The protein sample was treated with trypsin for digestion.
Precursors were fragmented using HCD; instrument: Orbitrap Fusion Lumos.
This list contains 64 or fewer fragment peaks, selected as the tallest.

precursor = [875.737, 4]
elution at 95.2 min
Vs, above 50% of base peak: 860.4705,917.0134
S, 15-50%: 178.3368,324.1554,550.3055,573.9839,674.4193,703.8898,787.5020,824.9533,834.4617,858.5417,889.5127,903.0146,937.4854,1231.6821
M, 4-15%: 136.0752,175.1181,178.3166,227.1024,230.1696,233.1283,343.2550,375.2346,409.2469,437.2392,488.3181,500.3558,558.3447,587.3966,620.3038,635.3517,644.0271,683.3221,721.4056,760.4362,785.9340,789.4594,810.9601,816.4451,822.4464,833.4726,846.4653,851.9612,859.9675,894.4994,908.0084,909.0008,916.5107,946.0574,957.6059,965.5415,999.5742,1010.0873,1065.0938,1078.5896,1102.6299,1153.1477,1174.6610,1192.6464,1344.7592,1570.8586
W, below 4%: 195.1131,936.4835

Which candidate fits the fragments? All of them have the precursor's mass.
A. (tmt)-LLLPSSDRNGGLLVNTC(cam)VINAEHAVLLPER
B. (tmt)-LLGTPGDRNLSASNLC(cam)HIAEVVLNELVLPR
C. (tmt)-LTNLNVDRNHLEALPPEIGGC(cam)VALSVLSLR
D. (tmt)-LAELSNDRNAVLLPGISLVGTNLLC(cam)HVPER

(C)
b and y ions matched in the spectrum: 2 for A, 2 for B, 27 for C and 2 for D.

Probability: 0.99
Fragment matches: 175.1181 y1, 195.1131 PP internal, 227.1024 PE internal, 230.1696 intact tag, 324.1554 PPE internal, 343.2550 b1, 375.2346 y3, 437.2392 LPPE internal, 488.3181 y4, 550.3055 b12+++, 558.3447 b3, 573.9839 b13+++, 635.3517 b9++, 644.0271 b15+++, 674.4193 y6, 703.8898 b10++, 760.4362 b11++, 785.9340 y15++, 787.5020 y7, 816.4451 b12-NH3++, 824.9533 b12++, 834.4617 y16++, 851.9612 b13-NH3++, 858.5417 y8, 860.4705 b13++, 908.0084 b14-H2O++, 917.0134 b14++, 957.6059 y9, 965.5415 b15++, 999.5742 b7, 1078.5896 b17++, 1174.6610 y11, 1231.6821 y12, 1344.7592 y13, 1570.8586 y15